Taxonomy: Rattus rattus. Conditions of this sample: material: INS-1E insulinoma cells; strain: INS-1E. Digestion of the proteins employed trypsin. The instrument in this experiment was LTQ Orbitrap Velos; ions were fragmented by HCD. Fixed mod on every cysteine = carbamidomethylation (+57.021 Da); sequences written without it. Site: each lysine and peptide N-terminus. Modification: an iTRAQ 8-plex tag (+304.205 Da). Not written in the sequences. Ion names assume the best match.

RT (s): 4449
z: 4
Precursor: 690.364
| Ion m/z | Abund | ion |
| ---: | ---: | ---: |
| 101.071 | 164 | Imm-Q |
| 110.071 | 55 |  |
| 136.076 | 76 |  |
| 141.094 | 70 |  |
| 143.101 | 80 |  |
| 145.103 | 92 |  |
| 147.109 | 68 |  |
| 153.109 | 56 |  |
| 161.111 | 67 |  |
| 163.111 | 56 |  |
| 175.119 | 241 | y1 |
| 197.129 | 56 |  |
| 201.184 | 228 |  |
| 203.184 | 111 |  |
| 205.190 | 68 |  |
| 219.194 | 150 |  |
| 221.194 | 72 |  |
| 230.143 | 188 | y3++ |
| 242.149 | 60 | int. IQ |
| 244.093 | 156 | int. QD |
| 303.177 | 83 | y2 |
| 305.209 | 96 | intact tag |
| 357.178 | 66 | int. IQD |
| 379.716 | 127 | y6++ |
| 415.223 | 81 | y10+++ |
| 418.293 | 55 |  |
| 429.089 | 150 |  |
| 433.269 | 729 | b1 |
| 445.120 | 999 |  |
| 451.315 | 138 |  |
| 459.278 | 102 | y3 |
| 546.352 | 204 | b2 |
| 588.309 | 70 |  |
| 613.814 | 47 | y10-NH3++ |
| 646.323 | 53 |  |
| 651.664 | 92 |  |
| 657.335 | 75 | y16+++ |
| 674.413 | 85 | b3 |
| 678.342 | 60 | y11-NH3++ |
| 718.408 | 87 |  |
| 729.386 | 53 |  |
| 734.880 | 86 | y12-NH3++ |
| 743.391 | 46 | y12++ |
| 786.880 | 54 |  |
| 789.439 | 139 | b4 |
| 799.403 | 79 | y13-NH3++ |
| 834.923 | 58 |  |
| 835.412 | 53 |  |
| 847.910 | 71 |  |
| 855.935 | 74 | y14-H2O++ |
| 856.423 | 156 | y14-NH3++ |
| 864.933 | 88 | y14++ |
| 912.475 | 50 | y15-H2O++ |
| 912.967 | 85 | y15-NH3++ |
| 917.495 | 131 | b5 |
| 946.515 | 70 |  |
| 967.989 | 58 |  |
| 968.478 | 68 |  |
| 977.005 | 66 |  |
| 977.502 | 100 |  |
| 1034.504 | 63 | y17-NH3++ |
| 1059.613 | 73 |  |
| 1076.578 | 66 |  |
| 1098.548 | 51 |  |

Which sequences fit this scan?
QIQDQLNELEERAEALDRQR, secure

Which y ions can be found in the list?
y1, y2, y3, y6, y10, y12, y14 and y16.

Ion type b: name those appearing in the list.
b1, b2, b3, b4 and b5.

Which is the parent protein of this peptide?
RNA polymerase-associated protein RTF1 homolog (Rtf1, A0A8I6AGX2, Rattus norvegicus), residues 539 to 558; the same sequence is also encoded elsewhere (other genes: 1).